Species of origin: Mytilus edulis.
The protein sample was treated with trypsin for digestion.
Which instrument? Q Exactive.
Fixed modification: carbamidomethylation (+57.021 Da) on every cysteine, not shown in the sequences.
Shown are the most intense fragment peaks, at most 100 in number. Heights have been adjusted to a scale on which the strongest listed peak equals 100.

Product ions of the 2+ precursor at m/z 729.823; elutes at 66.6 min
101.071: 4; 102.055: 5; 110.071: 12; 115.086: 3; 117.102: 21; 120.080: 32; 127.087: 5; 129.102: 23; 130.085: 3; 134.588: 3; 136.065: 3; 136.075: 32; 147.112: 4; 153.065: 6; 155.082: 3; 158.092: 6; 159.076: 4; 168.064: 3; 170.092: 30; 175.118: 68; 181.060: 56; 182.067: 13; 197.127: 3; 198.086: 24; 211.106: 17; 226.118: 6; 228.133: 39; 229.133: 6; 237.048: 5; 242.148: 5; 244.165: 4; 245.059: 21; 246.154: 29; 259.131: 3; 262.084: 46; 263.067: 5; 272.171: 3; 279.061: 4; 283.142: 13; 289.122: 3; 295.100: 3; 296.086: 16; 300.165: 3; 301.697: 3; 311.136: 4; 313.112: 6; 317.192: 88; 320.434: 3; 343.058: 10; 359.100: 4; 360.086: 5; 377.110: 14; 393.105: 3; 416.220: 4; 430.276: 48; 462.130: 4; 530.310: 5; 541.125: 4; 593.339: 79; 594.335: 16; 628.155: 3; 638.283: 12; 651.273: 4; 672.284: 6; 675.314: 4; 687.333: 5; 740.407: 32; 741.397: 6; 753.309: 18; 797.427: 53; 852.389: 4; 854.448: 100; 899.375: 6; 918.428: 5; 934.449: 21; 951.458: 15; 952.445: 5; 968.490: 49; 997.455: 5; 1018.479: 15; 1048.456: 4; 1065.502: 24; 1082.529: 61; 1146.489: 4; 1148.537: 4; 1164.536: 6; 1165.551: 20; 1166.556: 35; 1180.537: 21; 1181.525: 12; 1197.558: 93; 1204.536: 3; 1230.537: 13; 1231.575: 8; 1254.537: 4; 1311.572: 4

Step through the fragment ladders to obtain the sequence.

Precursor record: m/z 729.823 | charge 2+ | neutral mass 1457.631 Da.

Starting from water plus a proton (19.018), the y series reads from the C-terminus:
y1 175.118: +156.100 = R
y2 246.154: +71.036 = A
y3 317.192: +71.038 = A
y4 430.276: +113.084 = L/I
y5 593.339: +163.063 = Y
y6 740.407: +147.068 = F
y7 797.427: +57.020 = G
y8 854.448: +57.021 = G
y9 968.490: +114.042 = N
y10 1082.529: +114.039 = N
y11 1197.558: +115.029 = D
Final y -> MH+: 261.08 = perhaps C(+57.02) + T, or M(+15.99) + N (order unknown)

The b-ion series, read from the N-terminus, with a start of 1.007 (one proton):
b2 262.084: +261.077 = perhaps C(+57.02) + T, or M(+15.99) + N (order unknown)
b3 377.110: +115.026 = D

These singly charged ions give only part of the sequence: <261.077>DNNGGFYLAAR. Mass does not tell L from I, so L stands for either.

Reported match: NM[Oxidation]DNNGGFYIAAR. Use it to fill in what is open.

- NM[Oxidation]: calculated 261.078, observed 261.077
Whole peptide: calculated 1457.636 Da, measured 1457.631.

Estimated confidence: 0.99
Ion assignments:
y1: 175.118
y2: 246.154
y3: 317.192
y4: 430.276
y5: 593.339
y6: 740.407
y7: 797.427
y8: 854.448
y9: 968.490
y10: 1082.529
y11: 1197.558
b2: 262.084
b3: 377.110
y1-NH3: 158.092
y3-NH3: 300.165
y9-NH3: 951.458
y10-NH3: 1065.502
y11-NH3: 1180.537
b2-CH4SO: 198.086
b2-NH3: 245.059
b3-CH4SO: 313.112
b3-H2O: 359.100
b3-NH3: 360.086
int M[Oxidation]D: 263.067
int FY-CO: 283.142
int FY: 311.136
Imm-F: 120.080
Imm-Y: 136.075